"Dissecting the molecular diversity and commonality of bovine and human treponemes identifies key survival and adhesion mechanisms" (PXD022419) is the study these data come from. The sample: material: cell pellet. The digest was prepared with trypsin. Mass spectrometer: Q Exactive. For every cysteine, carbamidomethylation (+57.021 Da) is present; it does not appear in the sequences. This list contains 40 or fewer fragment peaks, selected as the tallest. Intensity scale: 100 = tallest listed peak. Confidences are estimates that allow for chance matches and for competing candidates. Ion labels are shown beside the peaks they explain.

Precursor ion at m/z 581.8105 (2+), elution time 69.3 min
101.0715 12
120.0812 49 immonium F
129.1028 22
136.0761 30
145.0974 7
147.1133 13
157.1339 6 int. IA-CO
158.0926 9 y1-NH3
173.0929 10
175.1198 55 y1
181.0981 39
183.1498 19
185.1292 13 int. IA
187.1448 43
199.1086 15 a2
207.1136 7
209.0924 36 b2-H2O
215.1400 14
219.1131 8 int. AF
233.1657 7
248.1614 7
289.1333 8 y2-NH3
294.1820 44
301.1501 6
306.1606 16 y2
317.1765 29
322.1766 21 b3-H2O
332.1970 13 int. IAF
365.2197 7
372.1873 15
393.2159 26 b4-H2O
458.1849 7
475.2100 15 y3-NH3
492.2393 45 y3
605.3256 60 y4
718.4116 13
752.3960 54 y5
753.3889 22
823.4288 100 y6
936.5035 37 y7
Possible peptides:
* EPIAFIWMR, probability 99%
Modified residues: none
Elemental formula: C56H83N13O12S
Calculated monoisotopic mass: 1161.6005 Da
Precursor mass error: +5.1 ppm
Intensity explained: 61%
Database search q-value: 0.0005